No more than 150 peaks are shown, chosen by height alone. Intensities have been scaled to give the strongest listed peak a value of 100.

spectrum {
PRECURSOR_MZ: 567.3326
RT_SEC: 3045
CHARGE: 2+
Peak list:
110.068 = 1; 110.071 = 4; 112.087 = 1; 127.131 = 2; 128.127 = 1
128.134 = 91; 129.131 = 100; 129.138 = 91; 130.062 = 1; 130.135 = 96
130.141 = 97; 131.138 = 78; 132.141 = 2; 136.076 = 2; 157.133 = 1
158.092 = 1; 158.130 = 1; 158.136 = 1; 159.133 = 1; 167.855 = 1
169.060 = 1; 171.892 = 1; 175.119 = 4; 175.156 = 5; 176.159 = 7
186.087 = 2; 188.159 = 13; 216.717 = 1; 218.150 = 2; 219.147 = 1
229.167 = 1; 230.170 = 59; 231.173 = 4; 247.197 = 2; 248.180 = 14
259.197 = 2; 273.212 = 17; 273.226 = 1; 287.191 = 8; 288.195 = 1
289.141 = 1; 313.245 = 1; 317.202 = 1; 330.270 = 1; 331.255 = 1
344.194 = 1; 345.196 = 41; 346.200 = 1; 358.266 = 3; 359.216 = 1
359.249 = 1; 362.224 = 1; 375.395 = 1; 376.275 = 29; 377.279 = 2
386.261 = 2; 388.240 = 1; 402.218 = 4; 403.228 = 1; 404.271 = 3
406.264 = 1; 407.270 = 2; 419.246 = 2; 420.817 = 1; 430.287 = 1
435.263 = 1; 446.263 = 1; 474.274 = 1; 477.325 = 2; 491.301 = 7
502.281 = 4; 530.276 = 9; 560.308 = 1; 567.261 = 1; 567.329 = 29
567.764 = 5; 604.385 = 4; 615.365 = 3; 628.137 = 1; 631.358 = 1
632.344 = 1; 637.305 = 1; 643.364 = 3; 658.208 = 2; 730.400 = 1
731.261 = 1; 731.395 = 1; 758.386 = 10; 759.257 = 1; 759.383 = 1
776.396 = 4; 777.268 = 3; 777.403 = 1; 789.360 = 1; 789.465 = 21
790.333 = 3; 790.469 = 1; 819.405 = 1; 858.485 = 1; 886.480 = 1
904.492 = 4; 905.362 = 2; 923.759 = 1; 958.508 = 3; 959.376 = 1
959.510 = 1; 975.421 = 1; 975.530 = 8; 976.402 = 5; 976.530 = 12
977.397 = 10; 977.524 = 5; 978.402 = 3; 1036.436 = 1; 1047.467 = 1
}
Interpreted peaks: 376.275 = y_1 +K(tmt), 491.301 = y_2 +D, 604.385 = y_3 +I, 789.465 = y_6 +GGA, 345.196 = b_1 +(tmt)-N(deam), 402.218 = b_2 +G, 530.276 = b_4 +GA, 643.364 = b_5 +I, 758.386 = b_6 +D, 358.266 = y_1-H2O, 359.249 = y_1-NH3, 474.274 = y_2-NH3, 317.202 = a_1, 502.281 = a_4, 615.365 = a_5, 567.329 = precursor 2+, 186.087 = int(GGA), 230.170 = cleaved tag, 127.131 = reporter, 128.127 = reporter, 128.134 = reporter, 129.131 = reporter, 129.138 = reporter, 130.135 = reporter, 130.141 = reporter, 131.138 = reporter, 132.141 = reporter 13C, 231.173 = cleaved tag 13C, 346.200 = b_1 13C, 377.279 = y_1 13C, 759.383 = b_6 13C, 790.469 = y_6 13C
Proposed sequence: (tmt)-N(deam)GGAIDK(tmt)
Confidence in the match: confident
Mods: a TMT 6/10/11-plex tag on the N-terminus, deamidation on N1 and a TMT 6/10/11-plex tag on K7; Monoisotopic mass: 1132.6494 Da; Error: +1.1 ppm; From protein: UBX domain-containing protein 7 (UBXN7, O94888); Organism: Homo sapiens; Order not shown by the fragments: G3-A4

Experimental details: Material from Homo sapiens was analysed. Sample details: strain: KKU-213; material: biliary tract cancer cells; extract: whole proteome. Digestion of the proteins employed trypsin. The peptides were measured on Q Exactive.